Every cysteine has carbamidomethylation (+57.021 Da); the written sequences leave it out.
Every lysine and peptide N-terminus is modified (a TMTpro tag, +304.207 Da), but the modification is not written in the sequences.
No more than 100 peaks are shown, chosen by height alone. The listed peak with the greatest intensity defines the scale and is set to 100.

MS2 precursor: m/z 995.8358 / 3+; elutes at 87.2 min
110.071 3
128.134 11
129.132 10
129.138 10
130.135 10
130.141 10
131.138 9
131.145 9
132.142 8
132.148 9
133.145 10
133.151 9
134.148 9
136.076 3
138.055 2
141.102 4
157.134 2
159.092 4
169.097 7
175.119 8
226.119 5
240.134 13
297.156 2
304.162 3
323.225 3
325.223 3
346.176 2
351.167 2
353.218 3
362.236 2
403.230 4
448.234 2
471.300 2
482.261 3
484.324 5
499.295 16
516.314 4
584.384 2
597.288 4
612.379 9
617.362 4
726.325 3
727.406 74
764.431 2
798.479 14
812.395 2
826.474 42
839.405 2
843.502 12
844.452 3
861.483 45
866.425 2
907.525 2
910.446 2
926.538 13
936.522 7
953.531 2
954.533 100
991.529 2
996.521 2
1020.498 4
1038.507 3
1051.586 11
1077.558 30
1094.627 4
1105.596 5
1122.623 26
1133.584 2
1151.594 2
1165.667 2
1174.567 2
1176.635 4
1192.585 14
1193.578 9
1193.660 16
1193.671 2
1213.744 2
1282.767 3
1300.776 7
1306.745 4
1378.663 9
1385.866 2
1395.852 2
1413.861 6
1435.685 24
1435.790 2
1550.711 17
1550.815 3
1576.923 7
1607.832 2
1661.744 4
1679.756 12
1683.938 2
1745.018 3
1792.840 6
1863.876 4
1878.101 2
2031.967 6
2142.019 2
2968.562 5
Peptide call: GHLDVQPAALEDGWDSEPFTLVER, probability 0.99
Theoretical neutral mass: 2984.4841 Da; Precursor error: +0.5 ppm; Share of listed intensity explained: 87%; Bonds covered: 22 of 23; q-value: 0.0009; Protein: Cytosolic non-specific dipeptidase (Cndp2, Q6Q0N1); Location: 98-121
Fragment assignments: 954.533 [b6] | 727.406 [b4] | 861.483 [y7] | 826.474 [b5] | 1077.558 [y9] | 1122.623 [b8] | 1435.685 [y12] | 1550.711 [y13] | 1193.660 [b9] | 499.295 [b2] | 1192.585 [y10] | 798.479 [a5] | 240.134 [int(PAA)] | 926.538 [a6] | 1679.756 [y14] | 1051.586 [b7] | 128.134 [tag reporter] | 129.138 [tag reporter] | 129.132 [tag reporter] | 133.145 [tag reporter] | 130.141 [tag reporter] | 130.135 [tag reporter] | 612.379 [b3] | 132.148 [tag reporter] | 131.145 [tag reporter] | 131.138 [tag reporter] | 133.151 [tag reporter] | 134.148 [tag reporter] | 1378.663 [y11] | 132.142 [tag reporter] | 175.119 [y1] | 169.097 [int(PA)] | 936.522 [b6-18] | 1792.840 [y15] | 2031.967 [y18] | 1105.596 [b8-17] | 226.119 [int(QP)] | 597.288 [int(PAALED)] | 159.092 [immonium W] | 1306.745 [b10] | 617.362 [y5] | 1661.744 [y14-18] | 1094.627 [a8] | 1863.876 [y16] | 1176.635 [b9-17] | 141.102 [int(PA-28)] | 403.230 [y3] | 516.314 [y4] | 482.261 [int(PAALE)] | 353.218 [int(PAAL)] | 304.162 [y2] | 1550.815 [b12] | 110.071 [immonium H] | 844.452 [y7-17] | 362.236 [b1] | 471.300 [a2] | 1607.832 [b13] | 764.431 [y6] | 1174.567 [y10-18] | 2142.019 [y19-18] | 584.384 [a3] | 1165.667 [a9] | 346.176 [int(PFT)] | 297.156 [int(QPA)] | 1435.790 [b11]

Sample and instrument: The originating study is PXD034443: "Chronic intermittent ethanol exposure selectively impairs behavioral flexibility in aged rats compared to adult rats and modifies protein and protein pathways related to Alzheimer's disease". Sampled organism(s): Rattus norvegicus. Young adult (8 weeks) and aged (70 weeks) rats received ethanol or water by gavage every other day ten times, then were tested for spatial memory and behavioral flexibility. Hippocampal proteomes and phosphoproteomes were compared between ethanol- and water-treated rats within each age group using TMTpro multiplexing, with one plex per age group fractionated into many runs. Experimental condition: material: hippocampus; time: aged (70 weeks old at start); tmt mix: ethanol gavage and water gavage rats; fraction: 14. Enzymatic digestion was performed using trypsin. The spectra were recorded on Q Exactive HF.